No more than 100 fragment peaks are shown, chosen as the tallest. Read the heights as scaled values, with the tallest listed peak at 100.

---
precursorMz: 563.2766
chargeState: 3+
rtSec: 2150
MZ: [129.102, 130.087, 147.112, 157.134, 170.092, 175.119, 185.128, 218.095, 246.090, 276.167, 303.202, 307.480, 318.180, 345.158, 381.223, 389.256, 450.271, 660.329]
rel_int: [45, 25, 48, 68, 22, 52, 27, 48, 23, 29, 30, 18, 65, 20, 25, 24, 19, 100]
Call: AIIEESQGAEPGTETR, probable, 90%
Mods: none
Chemical formula: C69H114N20O29
Calculated mass: 1686.8061 Da
Precursor error: +1.1 ppm
Backbone bonds with an ion: 4 of 15
Measured neutral mass: 1686.808 Da
Peak assignments:
* 175.12 = y1 +R
* 276.17 = y2 +T
* 660.33 = y6
* 185.13 = b2 +AI
* 157.13 = a2

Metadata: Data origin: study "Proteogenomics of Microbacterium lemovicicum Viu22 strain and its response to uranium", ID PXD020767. Sample organism: Microbacterium sp. LEw-1055. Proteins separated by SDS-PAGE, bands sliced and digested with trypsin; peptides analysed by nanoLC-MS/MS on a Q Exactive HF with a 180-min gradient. Conditions of this sample: strain: Viu22. Enzymatic digestion was performed using trypsin. Instrument: Q Exactive HF.